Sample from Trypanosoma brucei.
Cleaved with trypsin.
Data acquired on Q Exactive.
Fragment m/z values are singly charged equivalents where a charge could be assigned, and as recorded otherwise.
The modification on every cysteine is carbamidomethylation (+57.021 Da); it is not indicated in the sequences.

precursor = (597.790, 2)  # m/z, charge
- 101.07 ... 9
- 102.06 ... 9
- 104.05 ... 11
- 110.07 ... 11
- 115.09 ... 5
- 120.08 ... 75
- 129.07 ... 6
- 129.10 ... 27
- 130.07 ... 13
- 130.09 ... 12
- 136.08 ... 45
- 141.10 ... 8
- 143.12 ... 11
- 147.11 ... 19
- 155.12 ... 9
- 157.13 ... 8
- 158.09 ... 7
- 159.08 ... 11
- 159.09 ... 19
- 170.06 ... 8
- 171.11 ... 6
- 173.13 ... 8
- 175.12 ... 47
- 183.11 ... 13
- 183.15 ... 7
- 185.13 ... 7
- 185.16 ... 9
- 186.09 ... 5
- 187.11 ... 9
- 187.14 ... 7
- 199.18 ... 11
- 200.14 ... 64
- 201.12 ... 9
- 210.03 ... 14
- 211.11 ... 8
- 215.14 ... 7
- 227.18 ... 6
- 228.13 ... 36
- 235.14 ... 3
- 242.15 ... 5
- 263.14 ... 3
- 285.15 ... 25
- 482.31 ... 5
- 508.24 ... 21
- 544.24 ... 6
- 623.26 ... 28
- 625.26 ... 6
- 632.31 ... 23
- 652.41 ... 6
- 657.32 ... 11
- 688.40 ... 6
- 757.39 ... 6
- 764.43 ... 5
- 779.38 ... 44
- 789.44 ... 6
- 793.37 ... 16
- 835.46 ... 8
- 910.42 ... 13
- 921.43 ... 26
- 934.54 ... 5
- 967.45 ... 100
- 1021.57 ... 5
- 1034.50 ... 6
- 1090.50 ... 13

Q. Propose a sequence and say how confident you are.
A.
1. NLGMFGWVDR	99%

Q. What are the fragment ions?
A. 175.12 y1, 632.31 y5, 779.38 y6, 910.42 y7, 967.45 y8, 228.13 b2, 285.15 b3, 158.09 y1-NH3, 211.11 b2-NH3, 200.14 a2, 143.12 int LG-CO, 171.11 int LG, 104.05 Imm-M, 120.08 Imm-F, 159.09 Imm-W

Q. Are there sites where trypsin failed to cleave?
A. No missed sites.

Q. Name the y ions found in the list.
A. y1, y5, y6, y7 and y8.